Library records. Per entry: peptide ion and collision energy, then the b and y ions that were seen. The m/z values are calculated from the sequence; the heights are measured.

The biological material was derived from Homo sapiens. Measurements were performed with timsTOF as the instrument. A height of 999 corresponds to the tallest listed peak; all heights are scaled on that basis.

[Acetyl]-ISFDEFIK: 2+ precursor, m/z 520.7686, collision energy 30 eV
243.1339 (901) (b_2)
260.1969 (853) (y_2)
390.2024 (406) (b_3)
407.2653 (512) (y_3)
505.2293 (625) (b_4)
536.3079 (641) (y_4)
634.2719 (439) (b_5)
651.3348 (999) (y_5)
781.3403 (235) (b_6)
798.4033 (918) (y_6)
885.4352 (763) (y_7)

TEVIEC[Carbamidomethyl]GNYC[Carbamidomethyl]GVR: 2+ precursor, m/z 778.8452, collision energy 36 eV
231.0975 (403) (b_2)
330.1660 (999) (b_3)
331.2088 (689) (y_3)
443.2500 (987) (b_4)
491.2395 (559) (y_4)
572.2926 (571) (b_5)
654.3028 (571) (y_5)
732.3232 (360) (b_6)
768.3458 (304) (y_6)
789.3447 (230) (b_7)
825.3672 (447) (y_7)
903.3876 (434) (b_8)
985.3978 (844) (y_8)
1066.4509 (502) (b_9)
1114.4404 (385) (y_9)
1227.5245 (217) (y_10)
1326.5929 (559) (y_11)

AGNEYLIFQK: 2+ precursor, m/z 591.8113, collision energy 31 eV
372.1514 (795) (b_4)
422.2398 (999) (y_3)
535.3239 (921) (y_4)
648.2988 (325) (b_6)
648.4079 (457) (y_5)
761.3828 (379) (b_7)
811.4713 (891) (y_6)
940.5139 (187) (y_7)
1054.5568 (439) (y_8)
1111.5782 (451) (y_9)

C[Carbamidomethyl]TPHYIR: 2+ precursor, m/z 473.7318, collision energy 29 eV
262.0856 (130) (b_2)
451.2664 (175) (y_3)
496.1973 (134) (b_4)
588.3253 (138) (y_4)
659.2606 (50) (b_5)
685.3780 (999) (y_5)
786.4257 (43) (y_6)

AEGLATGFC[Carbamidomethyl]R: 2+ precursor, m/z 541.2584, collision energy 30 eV
482.2180 (483) (y_3)
539.2395 (999) (y_4)
543.2773 (741) (b_6)
640.2872 (822) (y_5)
711.3243 (685) (y_6)
747.3672 (210) (b_8)
881.4298 (419) (y_8)
1010.4724 (758) (y_9)

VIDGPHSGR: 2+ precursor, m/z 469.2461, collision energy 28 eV
328.1867 (955) (b_3)
553.2841 (389) (y_5)
610.3056 (999) (y_6)
725.3325 (877) (y_7)
838.4166 (366) (y_8)